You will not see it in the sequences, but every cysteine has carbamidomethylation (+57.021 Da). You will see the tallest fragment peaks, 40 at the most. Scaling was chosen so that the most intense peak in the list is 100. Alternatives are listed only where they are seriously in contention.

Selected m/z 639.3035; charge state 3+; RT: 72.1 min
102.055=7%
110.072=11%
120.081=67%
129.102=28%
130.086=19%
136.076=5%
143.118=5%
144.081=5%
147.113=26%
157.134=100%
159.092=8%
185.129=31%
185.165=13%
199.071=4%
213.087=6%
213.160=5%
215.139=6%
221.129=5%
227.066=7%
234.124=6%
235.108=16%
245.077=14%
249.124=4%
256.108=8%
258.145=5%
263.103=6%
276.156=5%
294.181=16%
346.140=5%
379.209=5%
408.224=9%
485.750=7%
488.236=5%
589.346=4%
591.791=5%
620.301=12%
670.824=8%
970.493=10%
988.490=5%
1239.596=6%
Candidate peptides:
* ALEDFTGPDCRFVNFK (0.99)
Bonds covered: 8 of 15; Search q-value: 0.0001; From protein: Transport and Golgi organization protein 1 homolog (Mia3, Q8BI84); Location: 52-67; Neutral mass: 1914.889 Da; Order not fixed by the main ion series: A1-L2, E3-F5, P8-D9, C10-V13
Fragment ions:
157.134 → a(2)
120.081 → imm F
185.129 → b(2)
129.102 → y(1)-H2O
147.113 → y(1)
130.086 → y(1)-NH3
235.108 → internal DF-CO
294.181 → y(2)
245.077 → internal ED
620.301 → y(10)++
970.493 → y(7)
408.224 → y(3)
670.824 → y(11)++
227.066 → internal ED-H2O
102.055 → imm E
485.750 → y(7)++
1239.596 → y(10)
213.087 → internal PD
263.103 → internal DF
221.129 → internal FT-CO
591.791 → y(9)++
249.124 → internal FT

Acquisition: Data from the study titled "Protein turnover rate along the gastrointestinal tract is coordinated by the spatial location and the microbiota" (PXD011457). The sample under study is from Mus musculus. Experimental condition: fraction: SAX fraction pH 3. The sample was digested using trypsin. Fragmentation method: HCD.